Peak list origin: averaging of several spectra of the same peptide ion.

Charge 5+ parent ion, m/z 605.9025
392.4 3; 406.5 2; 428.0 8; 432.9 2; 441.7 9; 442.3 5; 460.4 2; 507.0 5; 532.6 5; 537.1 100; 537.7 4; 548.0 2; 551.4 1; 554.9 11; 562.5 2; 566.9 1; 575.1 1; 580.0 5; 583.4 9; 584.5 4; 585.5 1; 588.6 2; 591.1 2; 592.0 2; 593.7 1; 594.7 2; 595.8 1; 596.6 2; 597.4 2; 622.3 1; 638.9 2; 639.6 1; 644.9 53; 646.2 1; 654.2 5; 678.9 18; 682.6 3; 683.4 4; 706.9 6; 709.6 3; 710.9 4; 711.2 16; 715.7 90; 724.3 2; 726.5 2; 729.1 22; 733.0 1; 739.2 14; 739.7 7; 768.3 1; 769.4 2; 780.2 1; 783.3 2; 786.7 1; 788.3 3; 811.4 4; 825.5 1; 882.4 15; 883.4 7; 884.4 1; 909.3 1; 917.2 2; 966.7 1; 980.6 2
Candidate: GGAEVHIFAPDVPQMHVIDHTKGEPSEK
Estimated probability: 99%
Modifications: none | Order not shown by the fragments: G1-F8, P10-D11, P13-K28
Fragment annotation:
441.7 b9(2+)
597.4 b12(2+)
644.9 y17(3+)
715.7 y19(3+)
739.2 y20(3+) or y13(2+)
811.4 b8
882.4 b9
883.4 b9 M+1

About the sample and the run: Sampled organism(s): Rattus norvegicus. Fragmentation = CID. Expect fragment mass errors of up to 0.5 m/z.